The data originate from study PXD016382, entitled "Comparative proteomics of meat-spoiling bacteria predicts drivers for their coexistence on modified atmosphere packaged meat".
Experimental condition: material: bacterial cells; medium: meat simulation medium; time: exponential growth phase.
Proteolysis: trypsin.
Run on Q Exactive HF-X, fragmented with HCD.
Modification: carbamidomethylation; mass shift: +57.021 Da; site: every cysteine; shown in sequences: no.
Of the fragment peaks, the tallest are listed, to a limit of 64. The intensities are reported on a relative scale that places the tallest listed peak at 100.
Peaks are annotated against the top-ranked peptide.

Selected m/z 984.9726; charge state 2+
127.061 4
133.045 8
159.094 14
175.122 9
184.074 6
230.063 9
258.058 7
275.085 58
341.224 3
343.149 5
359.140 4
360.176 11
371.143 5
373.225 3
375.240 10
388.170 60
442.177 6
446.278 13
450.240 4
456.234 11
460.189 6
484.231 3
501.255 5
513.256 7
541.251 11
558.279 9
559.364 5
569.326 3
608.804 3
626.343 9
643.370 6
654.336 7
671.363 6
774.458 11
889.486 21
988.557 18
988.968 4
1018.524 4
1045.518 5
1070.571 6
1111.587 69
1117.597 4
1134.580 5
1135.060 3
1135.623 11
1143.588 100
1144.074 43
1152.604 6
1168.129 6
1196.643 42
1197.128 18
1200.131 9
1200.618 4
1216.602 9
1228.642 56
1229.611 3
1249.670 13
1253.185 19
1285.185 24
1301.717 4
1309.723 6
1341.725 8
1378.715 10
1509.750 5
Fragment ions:
ion	m/z
y1	175.122
y3	375.240
y4	446.278
y5	559.364
y7	774.458
y8	889.486
y9	988.557
y10	1135.623
y11	1249.670
y12	1378.715
y13	1509.750
b3	359.140
b4	460.189
b4-H2O	442.177
imm. W	159.094
Possible sequences:
1. GDWTMENFVDSQIASIR 99%
Calculated monoisotopic mass: 1967.9047 Da; Matched intensity: 18%; Cleavages seen: 12 of 16